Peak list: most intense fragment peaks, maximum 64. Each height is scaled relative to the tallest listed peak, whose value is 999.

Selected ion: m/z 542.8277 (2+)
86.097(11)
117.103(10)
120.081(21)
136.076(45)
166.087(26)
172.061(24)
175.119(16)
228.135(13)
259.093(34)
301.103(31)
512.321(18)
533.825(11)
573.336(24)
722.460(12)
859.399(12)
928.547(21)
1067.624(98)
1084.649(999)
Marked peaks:
* 175.12 = y1 +R
* 573.34 = y5
* 928.55 = y8 +IIE
* 512.32 = b4
* 722.46 = b6 +PL
* 533.83 = precursor-H2O(2+)
* 1084.65 = precursor
* 86.10 = immonium L/I
Peptide matches:
1. RIIEPLTSR (confidence 0.85)
2. other (confidence 0.15)
Chemical formula: C47H85N15O14
Share of listed intensity explained: 78%
Protein: Replication factor C subunit 4 (RFC4, P35249)
Species: Homo sapiens
Precursor neutral mass: 1083.641 Da
Residues whose order the peaks leave open: I2-E4, P5-L6, T7-S8

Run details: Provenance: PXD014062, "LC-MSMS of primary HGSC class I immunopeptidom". The origin of the sample is Homo sapiens. Conditions of this sample: material: ovarian tumor tissue; clinical group: high-grade serous ovarian carcinoma; extract: MHC class I immunoprecipitated peptides (W6/32). No digest: the peptides were measured without adding a protease. Mass spectrometer: Q Exactive HF.